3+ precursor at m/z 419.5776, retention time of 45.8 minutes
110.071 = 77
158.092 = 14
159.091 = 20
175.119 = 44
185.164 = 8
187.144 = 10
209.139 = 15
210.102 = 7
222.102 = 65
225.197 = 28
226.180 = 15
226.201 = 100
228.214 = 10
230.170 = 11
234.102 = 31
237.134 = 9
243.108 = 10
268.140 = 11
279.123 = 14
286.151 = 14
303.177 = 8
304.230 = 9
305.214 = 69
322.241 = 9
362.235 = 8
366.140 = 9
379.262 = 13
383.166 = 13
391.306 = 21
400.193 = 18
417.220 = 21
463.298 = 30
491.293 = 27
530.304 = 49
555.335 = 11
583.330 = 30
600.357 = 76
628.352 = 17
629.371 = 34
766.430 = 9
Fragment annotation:
  175.12 y1 +R
  303.18 y2 +Q
  417.22 y3 +N
  530.30 y4 +I
  629.37 y5 +V
  766.43 y6 +H
  491.29 b1 +[TMTpro]-W
  628.35 b2 +H
  158.09 y1-NH3
  286.15 y2-NH3
  400.19 y3-NH3
  463.30 a1
  600.36 a2
  209.14 internal-HV-CO
  237.13 internal-HV
  243.11 internal-NQ
  110.07 imm H
  159.09 imm W
  305.21 whole tag
Proposed peptides: {"[TMTpro]-WHVINQR": "99%"}
PTMs: a TMTpro tag on the N-terminus
Calculated mass: 1255.7110 Da
Bond coverage: 6 of 6
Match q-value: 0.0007
Species: Mus musculus
Residues the ladder does not order: none

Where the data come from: The sample derives from Mus musculus. Conditions of this sample: material: chondrocytes; extract: total protein (unenriched); fraction: 01. Protease: trypsin. The instrument was Orbitrap Fusion Lumos.